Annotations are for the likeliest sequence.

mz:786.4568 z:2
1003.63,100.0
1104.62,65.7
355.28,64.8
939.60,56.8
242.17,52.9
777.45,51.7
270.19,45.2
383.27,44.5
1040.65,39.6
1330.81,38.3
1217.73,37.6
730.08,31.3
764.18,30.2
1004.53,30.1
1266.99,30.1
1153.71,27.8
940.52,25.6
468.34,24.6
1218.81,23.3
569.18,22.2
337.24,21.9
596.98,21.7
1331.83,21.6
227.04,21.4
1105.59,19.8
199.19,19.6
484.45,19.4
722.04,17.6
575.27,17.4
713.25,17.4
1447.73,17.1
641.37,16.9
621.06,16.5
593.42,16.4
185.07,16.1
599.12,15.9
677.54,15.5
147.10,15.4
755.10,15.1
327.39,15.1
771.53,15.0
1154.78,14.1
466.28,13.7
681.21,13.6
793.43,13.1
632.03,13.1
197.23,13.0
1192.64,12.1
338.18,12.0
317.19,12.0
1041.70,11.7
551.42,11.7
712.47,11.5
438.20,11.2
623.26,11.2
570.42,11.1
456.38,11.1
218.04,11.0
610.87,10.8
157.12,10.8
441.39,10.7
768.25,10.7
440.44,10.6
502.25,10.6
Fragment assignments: 147.10 [y1 +K], 317.19 [y3 +GL], 575.27 [y5 +EE], 793.43 [y7 +AM[+15.9949]], 1003.63 [y9 +PI], 502.25 [y9 2+], 1104.62 [y10 +T], 1217.73 [y11 +I], 1330.81 [y12 +L], 730.08 [y13 2+ +K], 242.17 [b2 +IK], 355.28 [b3 +L], 468.34 [b4 +I], 337.24 [b3-H2O], 551.42 [b5-H2O], 327.39 [a3], 440.44 [a4], 777.45 [precursor-H2O 2+], 1004.53 [y9 isotope], 1105.59 [y10 isotope], 1218.81 [y11 isotope], 1331.83 [y12 isotope]
Ranked matches:
1. IKLITPIAM[+15.9949]EEGLK [very strong]
Modified residues: oxidation on M9 | Elemental formula: C71H126N16O21S | Protein match: Elongation factor Tu (tuf, B8I5N8) | Location: 367-380 | Taxon: Ruminiclostridium cellulolyticum | Observed mass: 1570.899 Da

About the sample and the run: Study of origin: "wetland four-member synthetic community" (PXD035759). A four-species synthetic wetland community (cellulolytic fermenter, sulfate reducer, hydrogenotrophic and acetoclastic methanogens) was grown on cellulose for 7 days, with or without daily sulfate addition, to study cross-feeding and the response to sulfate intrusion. Conditions of this sample: organism: Ruminiclostridium cellulolyticum + Desulfovibrio vulgaris + Methanospirillum hungatei + Methanosaeta concilii; strain: H10 + Hildenborough + JF-1 + GP6; material: cells (quad-culture cell pellet); medium: modified VM medium with 10 g/L cellulose. Proteins were subjected to digestion with trypsin. MS/MS on LTQ Orbitrap Elite, fragmentation by HCD. Expect fragment mass errors of up to 0.5 m/z.